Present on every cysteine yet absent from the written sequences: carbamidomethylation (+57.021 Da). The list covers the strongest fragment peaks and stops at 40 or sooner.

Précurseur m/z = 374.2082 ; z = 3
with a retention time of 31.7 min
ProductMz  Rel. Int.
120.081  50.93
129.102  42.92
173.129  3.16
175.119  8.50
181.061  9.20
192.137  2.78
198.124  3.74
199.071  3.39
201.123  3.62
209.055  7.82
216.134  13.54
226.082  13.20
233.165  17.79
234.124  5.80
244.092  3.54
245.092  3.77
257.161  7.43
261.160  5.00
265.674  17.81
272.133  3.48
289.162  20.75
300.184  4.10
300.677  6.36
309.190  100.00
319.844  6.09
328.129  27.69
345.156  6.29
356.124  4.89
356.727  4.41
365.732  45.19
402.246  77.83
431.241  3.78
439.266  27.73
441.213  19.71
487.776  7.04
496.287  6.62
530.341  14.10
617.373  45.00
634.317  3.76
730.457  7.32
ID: ENFLSKLNR (0.99)
PTMs: none
Molecular formula: C49H81N15O15
Intensity explained: 78%
Bond coverage: 8 of 8
Measured neutral mass: 1119.603 Da
Annotated peaks:
  120.081 Imm-F
  173.129 int. LS-CO
  175.119 y_1
  198.124 int. SK-H2O
  201.123 int. LS
  216.134 int. SK
  226.082 b_2-H2O
  233.165 int. FL-CO
  244.092 b_2
  257.161 y_4-NH3 2+
  261.160 int. FL
  265.674 y_4 2+
  272.133 y_2-NH3
  289.162 y_2
  300.184 y_5-H2O 2+
  300.677 y_5-NH3 2+
  309.190 y_5 2+
  356.727 y_6-H2O 2+
  365.732 y_6 2+
  402.246 y_3
  439.266 y_7 2+
  487.776 y_8-NH3 2+
  496.287 y_8 2+
  530.341 y_4
  617.373 y_5
  730.457 y_6

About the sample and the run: The sample: run type: standard. Which fragmentation method? HCD. Source: synthetic peptides.